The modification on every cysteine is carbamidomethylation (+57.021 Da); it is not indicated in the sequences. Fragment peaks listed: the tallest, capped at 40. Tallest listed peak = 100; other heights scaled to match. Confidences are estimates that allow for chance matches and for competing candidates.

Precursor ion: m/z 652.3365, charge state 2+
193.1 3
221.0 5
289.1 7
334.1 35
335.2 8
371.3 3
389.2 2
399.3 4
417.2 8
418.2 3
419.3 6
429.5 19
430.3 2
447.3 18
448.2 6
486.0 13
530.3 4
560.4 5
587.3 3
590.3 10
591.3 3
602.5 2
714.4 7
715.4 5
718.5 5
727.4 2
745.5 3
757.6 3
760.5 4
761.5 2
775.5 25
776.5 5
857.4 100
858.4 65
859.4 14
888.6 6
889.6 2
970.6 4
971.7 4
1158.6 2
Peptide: GYIIPGIGDAGDR (almost certain)
Modified residues: none; Elemental formula: C57H90N16O19; Precursor error: +1.3 ppm; Matched intensity: 70%; Bond coverage: 5 of 12; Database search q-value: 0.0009; Protein match: Uracil phosphoribosyltransferase (upp, Q600B3); Observed mass: 1302.658 Da
Ion assignments:
590.3 → y6
760.5 → y8
857.4 → y9
970.6 → y10
486.0 → y10(2+)
221.0 → b2
334.1 → b3
447.3 → b4
714.4 → b7
193.1 → a2
419.3 → a4
429.5 → y9(2+) or b4-H2O
448.2 → b4 13C
591.3 → y6 13C
761.5 → y8 13C
858.4 → y9 13C

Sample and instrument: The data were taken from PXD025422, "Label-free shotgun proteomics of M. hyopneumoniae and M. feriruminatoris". The study covers Mesomycoplasma hyopneumoniae 232 and Mycoplasma feriruminatoris. Digestion: trypsin. Fragmentation was carried out by CID, with LTQ Orbitrap Velos as the instrument. Expect fragment mass errors of up to 0.5 m/z.